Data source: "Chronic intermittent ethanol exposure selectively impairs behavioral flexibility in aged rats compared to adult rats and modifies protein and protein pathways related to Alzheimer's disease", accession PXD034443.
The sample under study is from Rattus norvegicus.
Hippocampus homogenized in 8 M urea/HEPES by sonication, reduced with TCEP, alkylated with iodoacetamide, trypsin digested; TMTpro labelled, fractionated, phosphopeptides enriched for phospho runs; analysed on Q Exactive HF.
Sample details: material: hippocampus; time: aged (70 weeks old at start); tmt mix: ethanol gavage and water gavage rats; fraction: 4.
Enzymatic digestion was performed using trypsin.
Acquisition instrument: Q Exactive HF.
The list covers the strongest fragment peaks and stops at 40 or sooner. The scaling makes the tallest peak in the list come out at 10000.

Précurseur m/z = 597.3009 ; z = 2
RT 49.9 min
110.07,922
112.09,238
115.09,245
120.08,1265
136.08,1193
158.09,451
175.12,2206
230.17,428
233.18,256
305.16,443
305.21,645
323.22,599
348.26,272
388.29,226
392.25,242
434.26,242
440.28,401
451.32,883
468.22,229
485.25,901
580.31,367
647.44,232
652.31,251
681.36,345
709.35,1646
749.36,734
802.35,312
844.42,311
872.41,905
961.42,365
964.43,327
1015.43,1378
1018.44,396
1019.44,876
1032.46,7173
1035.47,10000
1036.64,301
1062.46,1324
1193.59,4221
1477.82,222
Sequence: [TMTpro]-SMGEYFR (98%)
Modified residues: a TMTpro tag on the N-terminus
Chemical formula: C47[13C]7H81N11[15N]2O15S
Monoisotopic mass: 1192.5871 Da
Error: +0.1 ppm
Share of listed intensity explained: 36%
Bonds covered: 5 of 6
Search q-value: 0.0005
Observed mass: 1192.587 Da
Termini: one end was not made by the enzyme
Order taken from the database: M2-G3
Peak labels: 175.12 = y1 +R | 485.25 = y3 +YF | 802.35 = y6 +MGE | 392.25 = b1 +[TMTpro]-S | 580.31 = b3 +MG | 709.35 = b4 +E | 872.41 = b5 +Y | 158.09 = y1-NH3 | 305.16 = y2-NH3 | 468.22 = y3-NH3 | 681.36 = a4 | 844.42 = a5 | 1193.59 = prec | 112.09 = immonium R-NH3 | 120.08 = immonium F | 136.08 = immonium Y | 305.21 = tag ion